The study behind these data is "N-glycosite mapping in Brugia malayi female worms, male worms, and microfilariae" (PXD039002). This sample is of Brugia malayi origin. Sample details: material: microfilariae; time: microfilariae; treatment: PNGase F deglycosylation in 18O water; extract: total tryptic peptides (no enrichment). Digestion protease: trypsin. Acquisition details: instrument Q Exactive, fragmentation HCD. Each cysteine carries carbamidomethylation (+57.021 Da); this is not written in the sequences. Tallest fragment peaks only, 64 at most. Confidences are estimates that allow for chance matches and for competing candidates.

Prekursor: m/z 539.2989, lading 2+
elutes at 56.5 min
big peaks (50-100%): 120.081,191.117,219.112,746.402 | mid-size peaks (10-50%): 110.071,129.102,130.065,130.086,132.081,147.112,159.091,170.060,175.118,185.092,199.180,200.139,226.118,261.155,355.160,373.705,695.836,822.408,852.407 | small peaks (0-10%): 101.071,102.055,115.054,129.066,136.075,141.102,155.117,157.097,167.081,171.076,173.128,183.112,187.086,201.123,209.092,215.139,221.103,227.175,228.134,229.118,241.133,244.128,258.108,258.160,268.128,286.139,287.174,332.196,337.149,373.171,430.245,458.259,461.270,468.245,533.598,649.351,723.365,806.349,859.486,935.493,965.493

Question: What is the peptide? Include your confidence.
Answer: FAIPSTSINK (99%)

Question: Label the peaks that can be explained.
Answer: 120.081: F immonium | 129.102: y1-H2O+ | 130.086: y1-NH3+ | 147.112: y1+ | 157.097: int(PS-CO) | 167.081: int(PS-H2O) | 173.128: int(SI-CO) | 183.112: int(SI-H2O) | 185.092: int(PS) | 191.117: a2+ | 200.139: int(IN-CO) | 201.123: int(SI) | 219.112: b2+ | 228.134: int(IN) | 244.128: y2-NH3+ | 261.155: y2+ | 268.128: int(PST-H2O) | 286.139: int(PST) | 332.196: b3+ | 373.171: int(PSTS) | 373.705: y7++ | 430.245: y8++ | 461.270: y4+ | 649.351: y6+ | 746.402: y7+ | 859.486: y8+